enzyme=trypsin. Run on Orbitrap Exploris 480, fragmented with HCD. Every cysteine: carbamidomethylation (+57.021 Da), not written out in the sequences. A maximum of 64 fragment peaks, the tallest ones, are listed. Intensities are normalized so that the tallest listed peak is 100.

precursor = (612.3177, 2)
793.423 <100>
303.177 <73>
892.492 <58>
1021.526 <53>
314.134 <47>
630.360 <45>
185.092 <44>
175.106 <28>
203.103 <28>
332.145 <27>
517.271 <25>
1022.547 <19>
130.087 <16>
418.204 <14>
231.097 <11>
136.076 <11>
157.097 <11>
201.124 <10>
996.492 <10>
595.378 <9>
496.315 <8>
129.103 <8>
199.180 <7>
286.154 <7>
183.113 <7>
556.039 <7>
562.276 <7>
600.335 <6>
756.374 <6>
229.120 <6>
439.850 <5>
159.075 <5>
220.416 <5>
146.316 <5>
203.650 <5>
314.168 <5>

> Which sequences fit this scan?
{"TTEVYLVDQR": "very high"}

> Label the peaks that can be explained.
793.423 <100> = y6
303.177 <73> = y2
892.492 <58> = y7
1021.526 <53> = y8
314.134 <47> = b3-H2O
630.360 <45> = y5
185.092 <44> = b2-H2O
175.106 <28> = a2
203.103 <28> = b2
332.145 <27> = b3
517.271 <25> = y4
1022.547 <19> = unknown
130.087 <16> = unknown
418.204 <14> = y3
231.097 <11> = internal-TE
136.076 <11> = Y immonium
157.097 <11> = unknown
201.124 <10> = internal-EV-CO
996.492 <10> = unknown
595.378 <9> = unknown
496.315 <8> = unknown
129.103 <8> = unknown
199.180 <7> = unknown
286.154 <7> = y2-NH3
183.113 <7> = unknown
556.039 <7> = unknown
562.276 <7> = unknown
600.335 <6> = unknown
756.374 <6> = unknown
229.120 <6> = internal-EV
439.850 <5> = unknown
159.075 <5> = unknown
220.416 <5> = unknown
146.316 <5> = unknown
203.650 <5> = unknown
314.168 <5> = unknown

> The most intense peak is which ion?
The peak at m/z 793.423 is y6: the last 6 residues (YLVDQR), charge 1+.

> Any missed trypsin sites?
Missed cleavages: none.

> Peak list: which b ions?
b2 and b3.